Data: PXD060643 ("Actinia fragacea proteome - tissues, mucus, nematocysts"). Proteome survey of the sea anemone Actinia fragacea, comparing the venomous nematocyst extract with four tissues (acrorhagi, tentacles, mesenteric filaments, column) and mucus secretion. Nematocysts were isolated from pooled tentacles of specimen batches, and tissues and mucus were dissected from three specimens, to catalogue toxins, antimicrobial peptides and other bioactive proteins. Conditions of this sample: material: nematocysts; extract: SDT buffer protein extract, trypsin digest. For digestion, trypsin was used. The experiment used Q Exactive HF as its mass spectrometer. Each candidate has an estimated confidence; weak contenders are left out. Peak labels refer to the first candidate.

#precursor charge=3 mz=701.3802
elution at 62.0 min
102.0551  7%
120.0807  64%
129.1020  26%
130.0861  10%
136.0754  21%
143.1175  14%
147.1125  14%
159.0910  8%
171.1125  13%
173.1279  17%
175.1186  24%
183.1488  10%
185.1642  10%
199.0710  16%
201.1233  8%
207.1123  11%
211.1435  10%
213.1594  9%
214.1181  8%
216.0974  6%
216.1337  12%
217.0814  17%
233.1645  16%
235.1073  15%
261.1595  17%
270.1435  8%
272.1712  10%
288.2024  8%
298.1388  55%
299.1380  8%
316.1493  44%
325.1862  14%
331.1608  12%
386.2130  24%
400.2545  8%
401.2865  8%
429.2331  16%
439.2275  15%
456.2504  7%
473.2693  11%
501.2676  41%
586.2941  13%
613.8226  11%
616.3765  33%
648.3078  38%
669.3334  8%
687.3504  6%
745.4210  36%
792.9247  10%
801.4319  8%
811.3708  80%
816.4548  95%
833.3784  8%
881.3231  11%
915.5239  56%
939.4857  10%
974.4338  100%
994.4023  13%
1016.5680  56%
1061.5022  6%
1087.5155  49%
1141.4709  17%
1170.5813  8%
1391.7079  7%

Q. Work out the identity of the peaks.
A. 102.0551 = E immonium | 120.0807 = F immonium | 175.1186 = y1 | 216.1337 = b2 | 288.2024 = y2 | 325.1862 = internal PLN | 331.1608 = b3 | 401.2865 = y3 | 439.2275 = internal PLNN | 473.2693 = a5 | 501.2676 = b5 | 586.2941 = internal PLNNF | 616.3765 = y5 | 745.4210 = y6 | 792.9247 = y14-NH3++ | 801.4319 = y14++ | 816.4548 = y7 | 915.5239 = y8 | 939.4857 = b9 | 1016.5680 = y9 | 1170.5813 = b11-NH3

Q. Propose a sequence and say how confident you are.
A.
#1 SKDAVPLNNFTVAESQILR: high

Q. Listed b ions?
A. b2, b3, b5 and b9.